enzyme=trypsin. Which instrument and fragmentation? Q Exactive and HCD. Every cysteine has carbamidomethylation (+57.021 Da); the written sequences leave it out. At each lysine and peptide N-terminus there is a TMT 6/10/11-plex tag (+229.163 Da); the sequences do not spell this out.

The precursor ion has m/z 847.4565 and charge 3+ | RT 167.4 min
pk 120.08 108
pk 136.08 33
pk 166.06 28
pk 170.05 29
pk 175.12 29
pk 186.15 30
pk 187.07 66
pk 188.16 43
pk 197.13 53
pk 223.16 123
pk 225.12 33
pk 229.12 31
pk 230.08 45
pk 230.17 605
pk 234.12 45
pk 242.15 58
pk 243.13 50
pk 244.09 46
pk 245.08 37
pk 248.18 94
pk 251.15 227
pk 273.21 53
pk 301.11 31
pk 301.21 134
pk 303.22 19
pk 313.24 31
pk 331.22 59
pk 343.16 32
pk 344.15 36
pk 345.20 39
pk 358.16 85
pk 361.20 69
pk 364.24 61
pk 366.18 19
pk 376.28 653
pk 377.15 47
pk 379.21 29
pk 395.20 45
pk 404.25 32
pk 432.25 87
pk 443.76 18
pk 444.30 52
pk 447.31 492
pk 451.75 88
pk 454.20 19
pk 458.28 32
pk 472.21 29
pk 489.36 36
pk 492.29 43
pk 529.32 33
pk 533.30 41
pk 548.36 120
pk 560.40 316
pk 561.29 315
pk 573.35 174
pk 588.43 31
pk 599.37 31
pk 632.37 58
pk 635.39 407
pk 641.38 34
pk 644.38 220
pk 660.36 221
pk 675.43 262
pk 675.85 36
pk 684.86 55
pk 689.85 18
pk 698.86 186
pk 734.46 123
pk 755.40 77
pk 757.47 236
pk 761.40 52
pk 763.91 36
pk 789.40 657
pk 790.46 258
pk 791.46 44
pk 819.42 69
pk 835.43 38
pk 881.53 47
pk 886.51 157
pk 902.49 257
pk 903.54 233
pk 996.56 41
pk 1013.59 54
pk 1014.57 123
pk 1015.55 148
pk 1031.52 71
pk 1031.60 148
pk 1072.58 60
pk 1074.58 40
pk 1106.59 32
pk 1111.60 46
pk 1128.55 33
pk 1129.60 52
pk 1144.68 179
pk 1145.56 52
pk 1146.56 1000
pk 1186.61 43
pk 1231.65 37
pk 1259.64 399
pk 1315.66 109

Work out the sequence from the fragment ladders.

Precursor neutral mass is 2539.348 Da (m/z 847.4565, charge state 3+).

y series, read from the C-terminus, beginning at water plus a proton (19.018):
y1 376.28: +357.26 = K(+229.16)
y2 447.31: +71.03 = A
y3 560.40: +113.09 = L/I
y4 675.43: +115.03 = D
y6 903.54: +228.11 = a gap, perhaps D + L/I, or E + V, or M + P
y7 1031.60: +128.06 = Q
y8 1144.68: +113.08 = L/I
Last y ion to whole peptide (MH+): 1395.67 = a gap, not read here

Reading the b ions from the N-terminus, with a proton (1.007) as the start:
b1 301.21: +300.20 = A with the terminal +229.16
b2 432.25: +131.04 = M
b3 561.29: +129.04 = E
b4 660.36: +99.07 = V
b5 789.40: +129.04 = E
b6 902.49: +113.09 = L/I
b8 1146.56: +244.07 = a gap, perhaps D + E, or M(+15.99) + P
b9 1259.64: +113.08 = L/I

b 1259.64 plus y 1144.68 differs from the neutral mass plus two protons by 137.04 = H

These steps get as far as AMEVEL(244.07 Da)LHLQ(228.11 Da)DLAK, leaving the gaps open. L is written for L/I.

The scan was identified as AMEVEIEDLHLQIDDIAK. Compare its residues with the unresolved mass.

244.07: ED, 244.070 by calculation
228.11: ID, 228.111 by calculation
The whole peptide comes to 2539.361 Da, against 2539.348 measured.

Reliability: probable
Peak labels:
223.16: internal-LH-CO
225.12: internal-EI-H2O
229.12: internal-EV
230.17: intact tag
242.15: internal-LQ
243.13: internal-EI
245.08: internal-ED
251.15: internal-LH
273.21: a1+
301.21: b1+
344.15: internal-IDD
358.16: internal-EVE
364.24: internal-LHL
366.18: internal-DLH
376.28: y1+
379.21: internal-HLQ
404.25: a2+
432.25: b2+
443.76: y6-NH3++
447.31: y2+
472.21: internal-QIDD
492.29: internal-LHLQ
533.30: a3+
560.40: y3+
561.29: b3+
632.37: y9-H2O++
641.38: y9++
660.36: b4+
675.43: y4+
689.85: b10-H2O++
698.86: b10++
755.40: b11++
761.40: a5+
789.40: b5+
819.42: b12++
886.51: y6-NH3+
902.49: b6+
903.54: y6+
1013.59: y7-H2O+
1014.57: y7-NH3+
1031.60: y7+
1128.55: b8-H2O+
1144.68: y8+
1146.56: b8+
1231.65: a9+
1259.64: b9+